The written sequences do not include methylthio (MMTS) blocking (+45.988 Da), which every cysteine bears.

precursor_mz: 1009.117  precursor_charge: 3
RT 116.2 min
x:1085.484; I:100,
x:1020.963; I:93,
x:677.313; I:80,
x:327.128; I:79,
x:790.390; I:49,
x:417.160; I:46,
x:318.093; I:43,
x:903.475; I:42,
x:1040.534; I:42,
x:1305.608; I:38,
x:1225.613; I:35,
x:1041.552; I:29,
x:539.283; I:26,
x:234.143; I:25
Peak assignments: y(2) at 234.143, internal SDD at 318.093, internal PDN at 327.128, b(4) at 417.160, y(6) at 677.313, y(7) at 790.390, y(8) at 903.475, y(18) 2+ at 1020.963, y(9) at 1040.534, y(19) 2+ at 1085.484, y(11) at 1225.613
Possible identities:
1. VSDDPDNLEDVDDEELNAHLLNEEASK [0.90]
Monoisotopic mass: 3024.3320 Da | Share of listed intensity explained: 87% | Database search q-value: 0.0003 | Protein match: Transcription factor IIIB 70 kDa subunit (BRF1, P29056) | Taxon: Saccharomyces cerevisiae | Stretches of unproven order: V1-D4, P5-L8, D10-L16, N17-A18, N22-A25, S26-K27

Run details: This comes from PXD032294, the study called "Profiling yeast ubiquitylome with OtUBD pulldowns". The material is from Saccharomyces cerevisiae. Sample conditions: material: whole cell lysate, affinity pulldown eluate; medium: YPD; time: mid-exponential phase. Peptides were generated by digestion with trypsin. Data acquired on Q Exactive.